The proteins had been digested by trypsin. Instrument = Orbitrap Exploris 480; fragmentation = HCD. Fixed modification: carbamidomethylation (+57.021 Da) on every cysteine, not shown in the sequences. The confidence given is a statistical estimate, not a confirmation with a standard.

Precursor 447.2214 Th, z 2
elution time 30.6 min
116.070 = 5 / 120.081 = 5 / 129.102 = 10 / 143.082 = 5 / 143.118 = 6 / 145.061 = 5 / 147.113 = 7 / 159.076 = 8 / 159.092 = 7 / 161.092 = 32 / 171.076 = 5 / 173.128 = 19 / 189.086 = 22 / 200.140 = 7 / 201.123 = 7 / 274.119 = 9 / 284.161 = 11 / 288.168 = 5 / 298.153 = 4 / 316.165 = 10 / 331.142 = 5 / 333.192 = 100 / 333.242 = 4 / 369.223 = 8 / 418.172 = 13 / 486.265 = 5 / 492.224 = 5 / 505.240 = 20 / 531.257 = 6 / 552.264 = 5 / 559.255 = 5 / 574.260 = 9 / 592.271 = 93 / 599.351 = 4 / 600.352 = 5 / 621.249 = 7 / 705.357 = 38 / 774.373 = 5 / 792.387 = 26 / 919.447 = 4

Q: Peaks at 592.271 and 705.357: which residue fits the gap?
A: A gap of 113.086 fits leucine or isoleucine (L/I), residue mass 113.084.

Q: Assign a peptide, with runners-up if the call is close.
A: TSISGN(deam)WK (0.98)

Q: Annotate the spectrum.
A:
- y1, 147.11
- y2, 333.19
- y4, 505.24
- y5, 592.27
- y6, 705.36
- y7, 792.39
- b2, 189.09
- y1-H2O, 129.10
- y2-NH3, 316.17
- y5-H2O, 574.26
- y7-H2O, 774.37
- b2-H2O, 171.08
- b3-H2O, 284.16
- a2, 161.09
- int. SG, 145.06
- int. SI-CO, 173.13
- int. SI, 201.12
- imm(W), 159.09

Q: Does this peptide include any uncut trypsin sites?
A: It has none.

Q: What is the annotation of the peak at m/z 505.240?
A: For m/z 505.240, the assignment is y4: the last 4 residues (GNWK), charge 1+.